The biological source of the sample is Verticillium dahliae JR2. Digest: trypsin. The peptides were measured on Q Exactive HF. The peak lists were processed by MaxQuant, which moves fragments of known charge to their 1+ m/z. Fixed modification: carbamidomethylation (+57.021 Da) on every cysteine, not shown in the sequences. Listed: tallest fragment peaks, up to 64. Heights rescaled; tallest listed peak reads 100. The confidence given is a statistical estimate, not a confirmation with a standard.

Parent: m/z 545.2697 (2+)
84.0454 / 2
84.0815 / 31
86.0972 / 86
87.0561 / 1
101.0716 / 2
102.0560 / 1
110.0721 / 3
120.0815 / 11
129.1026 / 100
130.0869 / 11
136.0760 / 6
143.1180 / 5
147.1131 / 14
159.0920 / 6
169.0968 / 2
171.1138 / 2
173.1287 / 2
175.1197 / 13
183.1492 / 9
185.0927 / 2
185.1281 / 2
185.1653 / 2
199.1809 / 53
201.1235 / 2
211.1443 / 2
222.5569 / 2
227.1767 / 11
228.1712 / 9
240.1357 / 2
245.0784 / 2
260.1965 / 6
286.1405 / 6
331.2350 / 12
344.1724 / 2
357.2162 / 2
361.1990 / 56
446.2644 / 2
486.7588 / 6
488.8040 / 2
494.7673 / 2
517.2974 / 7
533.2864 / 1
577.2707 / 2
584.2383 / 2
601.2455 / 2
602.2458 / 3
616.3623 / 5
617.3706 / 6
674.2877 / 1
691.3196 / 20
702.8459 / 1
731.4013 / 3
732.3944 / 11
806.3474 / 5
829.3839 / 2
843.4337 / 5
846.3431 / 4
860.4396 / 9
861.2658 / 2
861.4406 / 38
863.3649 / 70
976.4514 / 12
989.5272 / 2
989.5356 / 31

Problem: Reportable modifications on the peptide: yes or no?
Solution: Nope.

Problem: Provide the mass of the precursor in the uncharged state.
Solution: The neutral mass is 1088.525 Da, from (m/z − 1.00728) × 2.

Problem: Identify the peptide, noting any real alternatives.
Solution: LLGDNTDWR
Match confidence: secure

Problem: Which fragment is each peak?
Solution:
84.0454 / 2 n/a
84.0815 / 31 n/a
86.0972 / 86 imm L/I
87.0561 / 1 imm N
101.0716 / 2 n/a
102.0560 / 1 n/a
110.0721 / 3 n/a
120.0815 / 11 n/a
129.1026 / 100 n/a
130.0869 / 11 n/a
136.0760 / 6 n/a
143.1180 / 5 int(LG-CO)
147.1131 / 14 n/a
159.0920 / 6 imm W
169.0968 / 2 n/a
171.1138 / 2 int(LG)
173.1287 / 2 n/a
175.1197 / 13 y1
183.1492 / 9 n/a
185.0927 / 2 n/a
185.1281 / 2 n/a
185.1653 / 2 n/a
199.1809 / 53 a2
201.1235 / 2 n/a
211.1443 / 2 n/a
222.5569 / 2 n/a
227.1767 / 11 b2
228.1712 / 9 n/a
240.1357 / 2 n/a
245.0784 / 2 n/a
260.1965 / 6 n/a
286.1405 / 6 int(LGD)
331.2350 / 12 n/a
344.1724 / 2 y2-NH3
357.2162 / 2 n/a
361.1990 / 56 y2
446.2644 / 2 n/a
486.7588 / 6 n/a
488.8040 / 2 n/a
494.7673 / 2 n/a
517.2974 / 7 n/a
533.2864 / 1 n/a
577.2707 / 2 y4
584.2383 / 2 n/a
601.2455 / 2 n/a
602.2458 / 3 n/a
616.3623 / 5 n/a
617.3706 / 6 n/a
674.2877 / 1 y5-NH3
691.3196 / 20 y5
702.8459 / 1 n/a
731.4013 / 3 n/a
732.3944 / 11 n/a
806.3474 / 5 y6
829.3839 / 2 n/a
843.4337 / 5 n/a
846.3431 / 4 y7-NH3
860.4396 / 9 n/a
861.2658 / 2 n/a
861.4406 / 38 n/a
863.3649 / 70 y7
976.4514 / 12 y8
989.5272 / 2 n/a
989.5356 / 31 n/a

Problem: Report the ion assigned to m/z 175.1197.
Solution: It is y1 at m/z 175.1197: the last residue (R), charge 1+.

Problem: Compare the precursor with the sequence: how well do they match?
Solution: Theoretical m/z = 545.2698, thus error = -0.2 ppm.

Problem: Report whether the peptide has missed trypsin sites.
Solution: Missed sites: 0.

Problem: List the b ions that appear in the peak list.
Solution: b2.